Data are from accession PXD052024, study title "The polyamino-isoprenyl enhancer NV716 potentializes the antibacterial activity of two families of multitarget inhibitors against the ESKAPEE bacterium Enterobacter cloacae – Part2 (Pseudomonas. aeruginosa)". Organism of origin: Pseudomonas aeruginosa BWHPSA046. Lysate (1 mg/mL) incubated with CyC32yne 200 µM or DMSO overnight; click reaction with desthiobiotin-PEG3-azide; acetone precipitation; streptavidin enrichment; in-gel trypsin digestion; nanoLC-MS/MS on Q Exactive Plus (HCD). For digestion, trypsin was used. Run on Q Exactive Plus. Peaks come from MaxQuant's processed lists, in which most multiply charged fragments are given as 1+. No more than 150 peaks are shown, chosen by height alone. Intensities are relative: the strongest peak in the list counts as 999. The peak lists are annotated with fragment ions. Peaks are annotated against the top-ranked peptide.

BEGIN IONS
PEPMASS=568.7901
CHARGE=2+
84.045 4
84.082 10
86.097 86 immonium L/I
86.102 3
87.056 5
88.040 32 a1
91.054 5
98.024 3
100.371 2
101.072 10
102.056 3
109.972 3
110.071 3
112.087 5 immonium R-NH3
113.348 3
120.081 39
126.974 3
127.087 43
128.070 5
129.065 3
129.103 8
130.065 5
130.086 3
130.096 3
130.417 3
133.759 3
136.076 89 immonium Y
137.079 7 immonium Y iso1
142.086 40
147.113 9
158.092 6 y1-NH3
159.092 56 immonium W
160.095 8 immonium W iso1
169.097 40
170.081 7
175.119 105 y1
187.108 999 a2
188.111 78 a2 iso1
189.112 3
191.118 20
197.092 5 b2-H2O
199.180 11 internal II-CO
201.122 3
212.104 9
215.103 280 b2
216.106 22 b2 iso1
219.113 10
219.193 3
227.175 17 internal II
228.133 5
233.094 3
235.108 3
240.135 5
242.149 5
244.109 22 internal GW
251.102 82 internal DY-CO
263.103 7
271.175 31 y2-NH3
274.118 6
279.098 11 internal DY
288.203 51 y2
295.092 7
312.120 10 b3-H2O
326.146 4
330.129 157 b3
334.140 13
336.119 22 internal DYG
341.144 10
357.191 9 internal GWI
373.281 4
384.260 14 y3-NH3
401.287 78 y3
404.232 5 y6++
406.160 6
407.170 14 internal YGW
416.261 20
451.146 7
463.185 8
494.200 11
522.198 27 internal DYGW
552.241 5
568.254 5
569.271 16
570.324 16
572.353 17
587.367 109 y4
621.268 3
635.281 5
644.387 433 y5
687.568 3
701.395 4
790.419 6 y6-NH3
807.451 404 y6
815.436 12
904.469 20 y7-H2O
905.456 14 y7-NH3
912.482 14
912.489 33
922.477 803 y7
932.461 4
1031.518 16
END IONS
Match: DVDYGWIIR
Certainty: secure
Modified residues: none; Formula: C53H77N13O15; Intensity explained: 87%